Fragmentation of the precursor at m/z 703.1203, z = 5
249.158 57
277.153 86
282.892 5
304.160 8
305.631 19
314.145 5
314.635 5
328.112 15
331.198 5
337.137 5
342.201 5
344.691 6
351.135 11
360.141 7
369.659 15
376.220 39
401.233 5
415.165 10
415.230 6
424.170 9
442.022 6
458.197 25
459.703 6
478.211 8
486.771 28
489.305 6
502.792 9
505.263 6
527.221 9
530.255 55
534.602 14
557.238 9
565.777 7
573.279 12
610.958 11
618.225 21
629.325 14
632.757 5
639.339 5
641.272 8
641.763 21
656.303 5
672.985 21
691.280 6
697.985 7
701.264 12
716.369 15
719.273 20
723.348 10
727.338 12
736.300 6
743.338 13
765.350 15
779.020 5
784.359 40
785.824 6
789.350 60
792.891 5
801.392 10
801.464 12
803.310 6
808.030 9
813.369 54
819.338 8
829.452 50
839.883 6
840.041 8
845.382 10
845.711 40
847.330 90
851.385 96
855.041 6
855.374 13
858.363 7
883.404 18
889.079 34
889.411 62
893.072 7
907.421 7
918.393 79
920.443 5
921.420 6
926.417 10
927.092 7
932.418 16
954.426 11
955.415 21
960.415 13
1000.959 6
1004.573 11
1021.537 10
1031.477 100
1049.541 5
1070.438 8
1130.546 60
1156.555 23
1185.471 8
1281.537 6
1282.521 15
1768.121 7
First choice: GREDC[Carbamidomethyl]TQINSGNYWNDRPC[Carbamidomethyl]TDRVPSVC[Carbamidomethyl]VR (0.99)
Formula: C142H223N49O50S3
Calculated mass: 3510.5576 Da
Precursor mass error: +2.2 ppm
Intensity explained: 36%
Cleavages seen: 14 of 28
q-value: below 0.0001
Species: Sparus aurata
Order not fixed by the main ion series: G1-D4, N15-D16, P18-D21, R22-R29
Fragment ions:
ion	m/z
y21^3	851.385
b7	847.330
y22^3 13C	889.411
y20^3	813.369
y19^3	784.359
y22^3	889.079
y8^2	486.771
b4	458.197
b5	618.225
y16^3	672.985
b6	719.273
a8	932.418
y18^3	765.350
y13^3	534.602
b8	960.415
y17^3	727.338
b6-H2O	701.264
y15^3	610.958
b6-H2O^2	351.135
b7-H2O^2	415.165
y12^2	723.348
y13^2	801.392
b7^2	424.170
a7	819.338
y15-NH3^2	907.421
b6^2	360.141
a6	691.280
y13-NH3^2	792.891

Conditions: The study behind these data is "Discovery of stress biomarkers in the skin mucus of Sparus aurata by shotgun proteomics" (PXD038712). Taxon: Sparus aurata. Proteins were proteolysed with trypsin. The spectra were recorded on Q Exactive.